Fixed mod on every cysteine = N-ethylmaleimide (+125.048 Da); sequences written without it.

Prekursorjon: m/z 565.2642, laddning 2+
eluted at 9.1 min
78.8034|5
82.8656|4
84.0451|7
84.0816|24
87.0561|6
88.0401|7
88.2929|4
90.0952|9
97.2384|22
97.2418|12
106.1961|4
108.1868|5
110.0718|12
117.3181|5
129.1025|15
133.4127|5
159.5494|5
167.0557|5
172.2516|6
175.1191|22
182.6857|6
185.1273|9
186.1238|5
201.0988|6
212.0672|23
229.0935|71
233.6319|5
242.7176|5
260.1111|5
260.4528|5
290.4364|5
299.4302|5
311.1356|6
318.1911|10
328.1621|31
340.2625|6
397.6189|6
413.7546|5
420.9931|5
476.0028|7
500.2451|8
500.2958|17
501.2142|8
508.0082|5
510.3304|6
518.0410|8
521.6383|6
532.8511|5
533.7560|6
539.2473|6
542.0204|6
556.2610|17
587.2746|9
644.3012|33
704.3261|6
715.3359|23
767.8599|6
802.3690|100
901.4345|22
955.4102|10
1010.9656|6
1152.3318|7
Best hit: NNVSAGSGGSGGR[+10.0083]
Estimated probability: 99%
Other possibilities: -
Matched intensity: 50%
Backbone bonds with an ion: 7 of 12
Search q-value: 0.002
Source protein: Caper, isoform A (Caper, Q9VM49)
Precursor neutral mass: 1128.514 Da
Peak identities:
185.1273 → y(1)
500.2451 → y(6)
587.2746 → y(7)
644.3012 → y(8)
715.3359 → y(9)
802.3690 → y(10)
901.4345 → y(11)
229.0935 → b(2)
328.1621 → b(3)
212.0672 → b(2)-NH3
311.1356 → b(3)-NH3
87.0561 → a(1)
201.0988 → a(2)
556.2610 → prec-H2O^2+

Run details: Material from Drosophila melanogaster was analysed. The sample: strain: S2R+; material: cells; silac mix: Hakai knockdown (heavy) vs lacZ control knockdown (light), forward. The digesting enzyme was trypsin. For these measurements the instrument was Q Exactive Plus and fragmentation was done by HCD.